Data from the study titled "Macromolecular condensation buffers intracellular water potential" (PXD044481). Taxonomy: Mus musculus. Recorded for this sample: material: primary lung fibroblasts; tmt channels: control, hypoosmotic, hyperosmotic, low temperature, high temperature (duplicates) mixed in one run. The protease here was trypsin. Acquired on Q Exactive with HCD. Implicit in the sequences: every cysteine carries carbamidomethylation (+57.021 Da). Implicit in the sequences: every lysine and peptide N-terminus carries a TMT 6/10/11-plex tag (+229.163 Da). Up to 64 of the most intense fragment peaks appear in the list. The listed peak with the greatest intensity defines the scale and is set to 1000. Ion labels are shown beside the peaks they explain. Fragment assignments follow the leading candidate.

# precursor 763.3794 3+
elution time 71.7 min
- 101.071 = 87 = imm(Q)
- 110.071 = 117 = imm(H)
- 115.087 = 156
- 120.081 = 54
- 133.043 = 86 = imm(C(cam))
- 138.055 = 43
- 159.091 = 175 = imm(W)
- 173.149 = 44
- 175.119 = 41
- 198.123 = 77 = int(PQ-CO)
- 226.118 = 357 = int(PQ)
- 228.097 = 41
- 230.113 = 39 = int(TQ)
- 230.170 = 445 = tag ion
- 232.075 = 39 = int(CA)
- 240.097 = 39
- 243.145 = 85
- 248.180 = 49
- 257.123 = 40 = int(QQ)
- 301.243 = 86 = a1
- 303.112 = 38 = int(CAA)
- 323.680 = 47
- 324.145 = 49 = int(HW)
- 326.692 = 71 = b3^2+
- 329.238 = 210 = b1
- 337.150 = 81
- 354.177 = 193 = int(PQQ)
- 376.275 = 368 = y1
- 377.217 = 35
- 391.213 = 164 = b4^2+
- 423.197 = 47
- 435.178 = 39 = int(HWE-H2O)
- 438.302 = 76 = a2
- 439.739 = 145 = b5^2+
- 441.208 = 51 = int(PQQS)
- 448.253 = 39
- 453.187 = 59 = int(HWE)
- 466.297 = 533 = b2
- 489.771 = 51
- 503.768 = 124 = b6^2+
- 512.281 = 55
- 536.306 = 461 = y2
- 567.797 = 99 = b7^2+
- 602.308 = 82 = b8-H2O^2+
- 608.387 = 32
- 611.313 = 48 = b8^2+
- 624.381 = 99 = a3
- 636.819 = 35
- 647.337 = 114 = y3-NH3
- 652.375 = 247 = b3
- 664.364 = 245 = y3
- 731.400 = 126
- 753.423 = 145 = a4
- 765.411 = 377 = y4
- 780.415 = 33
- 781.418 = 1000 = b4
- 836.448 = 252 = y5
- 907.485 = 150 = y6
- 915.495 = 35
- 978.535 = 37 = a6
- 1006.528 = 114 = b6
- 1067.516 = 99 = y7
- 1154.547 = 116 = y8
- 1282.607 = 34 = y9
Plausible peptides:
1. VHWEPQQSCAATQCK (99%)
Molecular formula: C92[13C]8H156N26[15N]2O29S2; Monoisotopic mass: 2287.1244 Da; Precursor error: -3.5 ppm; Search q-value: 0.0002; Source protein: BMP-binding endothelial regulator protein (Bmper, Q8CJ69); Protein positions: 616-630; Species: Mus musculus; Residues whose order the peaks leave open: none